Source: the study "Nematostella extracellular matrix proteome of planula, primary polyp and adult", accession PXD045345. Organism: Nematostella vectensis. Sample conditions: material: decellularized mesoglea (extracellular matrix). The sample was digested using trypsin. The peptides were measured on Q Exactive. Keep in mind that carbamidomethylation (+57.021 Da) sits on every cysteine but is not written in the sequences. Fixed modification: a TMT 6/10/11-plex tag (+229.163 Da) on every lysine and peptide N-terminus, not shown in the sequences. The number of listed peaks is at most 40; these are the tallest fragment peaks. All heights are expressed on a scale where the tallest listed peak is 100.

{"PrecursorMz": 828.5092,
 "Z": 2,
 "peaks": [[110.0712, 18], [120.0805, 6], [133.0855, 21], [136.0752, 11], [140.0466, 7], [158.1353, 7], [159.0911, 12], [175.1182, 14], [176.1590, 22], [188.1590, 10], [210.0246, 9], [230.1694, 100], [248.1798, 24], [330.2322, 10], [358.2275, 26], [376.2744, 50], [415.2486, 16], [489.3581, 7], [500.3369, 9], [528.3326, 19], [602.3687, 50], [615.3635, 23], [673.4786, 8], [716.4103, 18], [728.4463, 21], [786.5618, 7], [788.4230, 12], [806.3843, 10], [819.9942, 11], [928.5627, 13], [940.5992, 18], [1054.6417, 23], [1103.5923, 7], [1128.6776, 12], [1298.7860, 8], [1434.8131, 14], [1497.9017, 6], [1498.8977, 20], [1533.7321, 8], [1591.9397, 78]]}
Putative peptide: QGISIVLNPEK 0.99
Mods: only the fixed ones | Theoretical neutral mass: 1655.0024 Da | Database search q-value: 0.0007 | Taxon: Nematostella vectensis | Observed mass: 1655.004 Da | Residues the ladder does not order: V6-L7, P9-E10
Interpreted peaks:
376.2744,y1
602.3687,y3
716.4103,y4
928.5627,y6
1128.6776,y8
1298.7860,y10
358.2275,b1
415.2486,b2
528.3326,b3
615.3635,b4
728.4463,b5
940.5992,b7
1054.6417,b8
330.2322,a1
500.3369,a3
819.9942,precursor-NH3++
230.1694,cleaved tag